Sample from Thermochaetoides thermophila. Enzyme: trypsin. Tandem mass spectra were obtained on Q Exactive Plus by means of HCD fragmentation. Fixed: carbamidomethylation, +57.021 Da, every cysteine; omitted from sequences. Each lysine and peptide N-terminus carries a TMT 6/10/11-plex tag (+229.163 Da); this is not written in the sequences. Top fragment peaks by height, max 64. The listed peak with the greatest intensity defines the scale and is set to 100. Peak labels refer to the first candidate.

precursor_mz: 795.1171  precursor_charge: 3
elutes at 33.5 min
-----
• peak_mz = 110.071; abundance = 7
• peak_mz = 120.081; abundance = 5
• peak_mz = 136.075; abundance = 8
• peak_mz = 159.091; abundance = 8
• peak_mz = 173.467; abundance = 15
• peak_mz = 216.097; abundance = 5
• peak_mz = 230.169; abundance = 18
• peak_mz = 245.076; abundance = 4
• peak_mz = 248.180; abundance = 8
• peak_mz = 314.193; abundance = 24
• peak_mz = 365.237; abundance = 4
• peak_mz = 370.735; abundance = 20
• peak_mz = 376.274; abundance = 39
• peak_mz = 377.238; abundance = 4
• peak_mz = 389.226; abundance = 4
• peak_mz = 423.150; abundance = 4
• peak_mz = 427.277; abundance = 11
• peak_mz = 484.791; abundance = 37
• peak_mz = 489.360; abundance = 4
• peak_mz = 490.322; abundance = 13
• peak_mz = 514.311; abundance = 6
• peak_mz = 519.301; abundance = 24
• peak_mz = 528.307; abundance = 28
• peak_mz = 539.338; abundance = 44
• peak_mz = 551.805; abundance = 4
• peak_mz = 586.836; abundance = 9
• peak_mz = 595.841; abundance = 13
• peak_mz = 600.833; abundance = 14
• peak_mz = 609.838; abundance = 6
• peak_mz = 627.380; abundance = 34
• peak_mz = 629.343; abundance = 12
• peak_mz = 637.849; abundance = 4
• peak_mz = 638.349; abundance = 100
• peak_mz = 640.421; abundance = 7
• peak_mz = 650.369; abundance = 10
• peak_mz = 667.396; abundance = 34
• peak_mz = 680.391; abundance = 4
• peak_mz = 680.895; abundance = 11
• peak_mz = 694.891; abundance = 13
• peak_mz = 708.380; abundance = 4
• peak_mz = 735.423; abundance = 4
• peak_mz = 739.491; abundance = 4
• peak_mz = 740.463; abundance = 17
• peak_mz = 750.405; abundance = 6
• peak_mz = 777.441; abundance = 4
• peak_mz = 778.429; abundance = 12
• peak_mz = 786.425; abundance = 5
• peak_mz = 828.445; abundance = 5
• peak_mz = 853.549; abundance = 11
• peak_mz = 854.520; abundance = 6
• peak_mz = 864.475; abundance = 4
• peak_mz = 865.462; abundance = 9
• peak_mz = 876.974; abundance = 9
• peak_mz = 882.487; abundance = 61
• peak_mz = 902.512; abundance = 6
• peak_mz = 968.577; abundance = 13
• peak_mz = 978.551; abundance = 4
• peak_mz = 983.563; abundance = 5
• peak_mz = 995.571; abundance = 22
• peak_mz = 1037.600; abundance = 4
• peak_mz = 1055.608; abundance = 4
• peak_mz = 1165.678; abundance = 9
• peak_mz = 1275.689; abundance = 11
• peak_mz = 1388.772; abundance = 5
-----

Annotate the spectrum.
y1 (376.274); y2 (539.338); y3 (667.396); y5 (882.487); y6 (995.571); y8 (1165.678); b1 (377.238); b2 (490.322); b3 (627.380); b3++ (314.193); b4 (740.463); b4++ (370.735); b5 (853.549); b5++ (427.277); b6 (968.577); b6++ (484.791); b7 (1055.608); b7++ (528.307); b8++ (609.838); b9 (1275.689); b9++ (638.349); b10 (1388.772); b10++ (694.891); y3-NH3 (650.369); y4-H2O (777.441); y4-NH3 (778.429); y5-H2O (864.475); y5-NH3 (865.462); y6-NH3 (978.551); b7-H2O (1037.600); b7-H2O++ (519.301); b8-H2O++ (600.833); b9-H2O++ (629.343); int SQ (216.097); int DSYG (423.150); imm H (110.071); imm F (120.081); imm Y (136.075); whole tag (230.169)

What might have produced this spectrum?
  FLHLLDSYGLLSQQYK [confident, 99%]

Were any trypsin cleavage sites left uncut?
Missed sites: 0.

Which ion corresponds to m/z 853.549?
m/z 853.549: b5, the first 5 residues (FLHLL), charge 1+.

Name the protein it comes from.
TAP42-like protein (CTHT_0032550, G0S579, Chaetomium thermophilum), residues 109 to 124.

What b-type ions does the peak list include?
b1, b2, b3, b4, b5, b6, b7, b8, b9 and b10.